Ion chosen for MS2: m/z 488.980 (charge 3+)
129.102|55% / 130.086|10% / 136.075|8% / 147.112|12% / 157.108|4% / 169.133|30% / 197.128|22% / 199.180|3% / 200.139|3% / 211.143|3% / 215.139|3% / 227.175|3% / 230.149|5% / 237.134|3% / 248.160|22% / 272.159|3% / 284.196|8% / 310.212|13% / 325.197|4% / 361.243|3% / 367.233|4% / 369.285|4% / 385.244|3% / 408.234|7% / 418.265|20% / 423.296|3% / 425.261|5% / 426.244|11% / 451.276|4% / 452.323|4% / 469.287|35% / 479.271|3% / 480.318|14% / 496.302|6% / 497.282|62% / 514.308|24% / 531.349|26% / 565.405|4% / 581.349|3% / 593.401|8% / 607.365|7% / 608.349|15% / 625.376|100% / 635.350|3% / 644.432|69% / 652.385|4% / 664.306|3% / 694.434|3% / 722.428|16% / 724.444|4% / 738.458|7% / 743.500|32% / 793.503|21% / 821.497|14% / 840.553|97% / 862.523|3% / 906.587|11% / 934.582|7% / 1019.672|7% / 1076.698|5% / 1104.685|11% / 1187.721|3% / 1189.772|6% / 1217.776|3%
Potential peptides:
1) RPATAKPVLLGITK: 0.99
Mods: none | Formula: C67H121N19O17 | Calculated monoisotopic mass: 1463.9188 Da | Cleavages seen: 11 of 13 | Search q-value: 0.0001 | Source protein: DNA-directed RNA polymerase subunit beta' (rpoC, P60284) | Residues: 1116-1129
Fragment matches: y1-H2O (129.102) | y1-NH3 (130.086) | y1 (147.112) | int. PV-CO (169.133) | int. PV (197.128) | int. LL-CO (199.180) | int. AK (200.139) | int. IT (215.139) | int. LL (227.175) | y2-H2O (230.149) | b2-NH3 (237.134) | y2 (248.160) | int. GIT (272.159) | int. LLG (284.196) | int. PVL (310.212) | b3 (325.197) | y3 (361.243) | int. LGIT (385.244) | b4-H2O (408.234) | y4 (418.265) | int. PVLL (423.296) | b4 (426.244) | a5 (469.287) | b5-H2O (479.271) | int. PVLLG (480.318) | b5 (497.282) | y5 (531.349) | int. PVLLGI (593.401) | b6-H2O (607.365) | b6-NH3 (608.349) | b6 (625.376) | y6 (644.432) | a7 (694.434) | b7 (722.428) | y7 (743.500) | a8 (793.503) | b8 (821.497) | y8 (840.553) | a9 (906.587) | b9 (934.582) | a11 (1076.698) | b11 (1104.685) | a12 (1189.772) | b12 (1217.776)

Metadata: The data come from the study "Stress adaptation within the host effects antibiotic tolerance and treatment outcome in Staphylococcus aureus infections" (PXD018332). Species sampled: Staphylococcus aureus. The sample: extract: insoluble protein fraction, trypsin digest. Protease for the digest: trypsin. Spectra from Q Exactive.